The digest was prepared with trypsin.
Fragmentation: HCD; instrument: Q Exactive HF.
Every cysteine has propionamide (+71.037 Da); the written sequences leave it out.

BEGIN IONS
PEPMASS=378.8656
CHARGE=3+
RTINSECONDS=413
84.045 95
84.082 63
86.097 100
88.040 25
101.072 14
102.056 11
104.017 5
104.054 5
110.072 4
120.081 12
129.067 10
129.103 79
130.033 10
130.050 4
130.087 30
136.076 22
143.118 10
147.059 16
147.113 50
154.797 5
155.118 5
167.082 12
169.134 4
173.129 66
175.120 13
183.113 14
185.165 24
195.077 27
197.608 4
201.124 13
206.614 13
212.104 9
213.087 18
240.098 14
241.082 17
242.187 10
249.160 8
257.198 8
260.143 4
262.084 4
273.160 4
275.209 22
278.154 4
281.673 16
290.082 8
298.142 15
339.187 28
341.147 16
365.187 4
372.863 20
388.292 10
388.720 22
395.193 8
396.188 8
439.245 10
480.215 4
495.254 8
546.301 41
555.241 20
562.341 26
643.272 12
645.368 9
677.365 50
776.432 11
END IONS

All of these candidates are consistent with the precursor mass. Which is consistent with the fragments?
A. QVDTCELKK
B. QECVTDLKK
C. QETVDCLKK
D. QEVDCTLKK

Final answer: C, QETVDCLKK. For the b and y ions, the match counts are 3 for A, 4 for B, 10 for C and 4 for D.

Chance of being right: 99%
Fragment ions:
84.045 → immonium E-18
84.082 → immonium K-17
86.097 → immonium L/I
88.040 → immonium D
101.072 → a1
102.056 → immonium E
129.103 → y1-18
130.087 → y1-17
147.113 → y1
240.098 → b2-18
241.082 → b2-17
257.198 → y2-18
273.160 → y4-17^2
275.209 → y2
281.673 → y4^2
339.187 → y5^2
341.147 → b3-18
372.863 → precursor-18^3
388.292 → y3
388.720 → y6^2
439.245 → y7^2
495.254 → y8-17^2
555.241 → b5-18
562.341 → y4
677.365 → y5
776.432 → y6